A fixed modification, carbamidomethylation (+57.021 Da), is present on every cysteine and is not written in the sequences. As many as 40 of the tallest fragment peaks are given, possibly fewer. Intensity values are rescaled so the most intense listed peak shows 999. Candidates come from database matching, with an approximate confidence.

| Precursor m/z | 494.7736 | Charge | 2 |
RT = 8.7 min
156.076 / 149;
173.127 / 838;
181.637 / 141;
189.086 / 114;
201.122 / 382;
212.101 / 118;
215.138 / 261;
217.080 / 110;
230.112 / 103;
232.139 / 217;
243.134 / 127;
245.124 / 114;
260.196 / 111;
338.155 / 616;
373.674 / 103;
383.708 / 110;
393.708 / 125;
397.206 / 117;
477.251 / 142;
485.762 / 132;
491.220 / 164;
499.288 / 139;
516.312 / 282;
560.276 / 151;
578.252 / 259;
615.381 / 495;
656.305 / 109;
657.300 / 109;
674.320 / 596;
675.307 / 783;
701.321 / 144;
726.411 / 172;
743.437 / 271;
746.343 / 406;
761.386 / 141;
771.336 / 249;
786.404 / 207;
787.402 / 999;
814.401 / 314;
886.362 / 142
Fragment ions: y2 at 260.20; y4 at 516.31; y5 at 615.38; y6 at 743.44; y4-NH3 at 499.29; y6-NH3 at 726.41; parent-H2O²⁺ at 485.76
Proposed peptides: {"SGTQVQQIK": "near certain"}
PTMs: none; Chemical formula: C41H73N13O15; Calculated monoisotopic mass: 987.5349 Da; Error: -2.3 ppm; Matched intensity: 16%; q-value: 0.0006; Residues the ladder does not order: S1-T3, I8-K9

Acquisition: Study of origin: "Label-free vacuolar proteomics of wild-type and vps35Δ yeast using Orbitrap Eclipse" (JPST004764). Species of origin: Saccharomyces cerevisiae. Vacuole isolation from stationary-phase cells; digestion with the Preomics iST kit; label-free DDA on an Orbitrap Eclipse with FAIMS (-45/-65 V); Proteome Discoverer search against UniProt yeast, 1% FDR. Conditions of this sample: strain: BY4741; material: isolated vacuoles; genotype: vps35 deletion; time: stationary phase. Digestion enzyme: trypsin. The mass spectrometer used was Orbitrap Eclipse, with HCD as the fragmentation method.